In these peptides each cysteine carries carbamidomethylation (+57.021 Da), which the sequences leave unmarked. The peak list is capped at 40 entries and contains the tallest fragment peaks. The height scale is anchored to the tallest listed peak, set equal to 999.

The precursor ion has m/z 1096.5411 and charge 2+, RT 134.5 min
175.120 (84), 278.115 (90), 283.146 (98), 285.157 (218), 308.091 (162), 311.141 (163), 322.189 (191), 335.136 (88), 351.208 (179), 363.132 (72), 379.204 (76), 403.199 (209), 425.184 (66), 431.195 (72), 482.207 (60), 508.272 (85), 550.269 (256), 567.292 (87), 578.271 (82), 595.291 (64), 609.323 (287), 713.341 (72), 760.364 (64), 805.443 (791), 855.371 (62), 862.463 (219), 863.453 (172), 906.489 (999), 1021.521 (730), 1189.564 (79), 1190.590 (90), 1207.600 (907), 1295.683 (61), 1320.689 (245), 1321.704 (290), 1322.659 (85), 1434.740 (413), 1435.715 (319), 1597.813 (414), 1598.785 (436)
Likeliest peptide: FYNGLYNLWDTPVTWFR
How sure: 0.99
Alternative assignments: none
Mods: none; Mass error: +6.8 ppm; Share of listed intensity explained: 71%; Cleavages seen: 14 of 16; Source protein: NADH dehydrogenase [ubiquinone] 1 beta subcomplex subunit 10 (8043253, B7QLZ0); Residues: 15-31; Order not shown by the fragments: F1-Y2, P12-V13
Identified fragments:
y1: 175.12
int. YN: 278.12
a2: 283.15
int. NGL: 285.16
b2: 311.14
y2: 322.19
int. YNG: 335.14
b3: 425.18
b4: 482.21
y3: 508.27
b5-NH3: 578.27
b5: 595.29
y4: 609.32
y6: 805.44
b7-NH3: 855.37
y7: 906.49
y8: 1021.52
y9-NH3: 1190.59
y9: 1207.60
y10: 1320.69
y10 isotope: 1321.70
y11: 1434.74
y12: 1597.81

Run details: The study's record names Ixodes scapularis and Oryctolagus cuniculus. The sample: extract: urea protein extract, trypsin digest. Cleavage enzyme: trypsin. Spectra were acquired on Q Exactive HF.